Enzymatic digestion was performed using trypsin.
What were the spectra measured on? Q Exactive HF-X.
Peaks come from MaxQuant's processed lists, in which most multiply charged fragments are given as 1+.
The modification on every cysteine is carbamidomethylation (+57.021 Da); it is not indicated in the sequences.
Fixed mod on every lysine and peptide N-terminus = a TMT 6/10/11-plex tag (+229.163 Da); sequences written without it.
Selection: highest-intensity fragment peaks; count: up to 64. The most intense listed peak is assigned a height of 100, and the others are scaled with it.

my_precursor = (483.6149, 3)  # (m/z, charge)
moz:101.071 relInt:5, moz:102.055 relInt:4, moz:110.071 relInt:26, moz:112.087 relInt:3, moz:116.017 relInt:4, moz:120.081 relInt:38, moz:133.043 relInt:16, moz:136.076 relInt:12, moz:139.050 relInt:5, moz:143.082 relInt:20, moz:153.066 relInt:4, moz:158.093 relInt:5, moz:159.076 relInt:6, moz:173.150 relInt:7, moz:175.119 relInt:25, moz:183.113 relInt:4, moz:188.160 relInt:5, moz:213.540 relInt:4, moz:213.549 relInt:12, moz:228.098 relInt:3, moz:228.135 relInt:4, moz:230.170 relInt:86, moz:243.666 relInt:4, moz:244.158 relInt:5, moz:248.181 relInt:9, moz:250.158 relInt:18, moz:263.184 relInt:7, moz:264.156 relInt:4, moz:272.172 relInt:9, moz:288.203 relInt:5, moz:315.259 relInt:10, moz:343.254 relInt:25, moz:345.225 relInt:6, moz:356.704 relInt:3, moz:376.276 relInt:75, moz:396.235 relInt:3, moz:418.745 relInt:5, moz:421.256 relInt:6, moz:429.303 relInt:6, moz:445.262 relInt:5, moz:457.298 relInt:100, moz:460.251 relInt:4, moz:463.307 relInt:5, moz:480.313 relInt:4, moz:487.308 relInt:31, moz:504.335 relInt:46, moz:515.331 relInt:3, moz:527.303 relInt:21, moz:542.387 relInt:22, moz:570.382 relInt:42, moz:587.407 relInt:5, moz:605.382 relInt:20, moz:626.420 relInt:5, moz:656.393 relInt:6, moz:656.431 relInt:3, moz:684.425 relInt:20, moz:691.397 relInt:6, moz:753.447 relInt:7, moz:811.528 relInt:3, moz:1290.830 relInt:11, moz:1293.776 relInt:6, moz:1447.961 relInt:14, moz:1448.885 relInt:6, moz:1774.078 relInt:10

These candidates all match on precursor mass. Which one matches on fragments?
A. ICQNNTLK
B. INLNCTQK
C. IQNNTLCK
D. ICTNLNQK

Result: B, INLNCTQK. b and y ions matched in the spectrum: 2 for A, 7 for B, 2 for C and 3 for D.

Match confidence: 99%
Explained peaks: 101.071 -> Q immonium, 133.043 -> C(cam) immonium, 228.135 -> int(NL), 230.170 -> whole tag, 244.158 -> y(2)-NH3++, 315.259 -> a(1), 343.254 -> b(1), 376.276 -> y(1), 429.303 -> a(2), 457.298 -> b(2), 487.308 -> y(2)-NH3, 504.335 -> y(2), 542.387 -> a(3), 570.382 -> b(3), 605.382 -> y(3), 656.431 -> a(4), 684.425 -> b(4)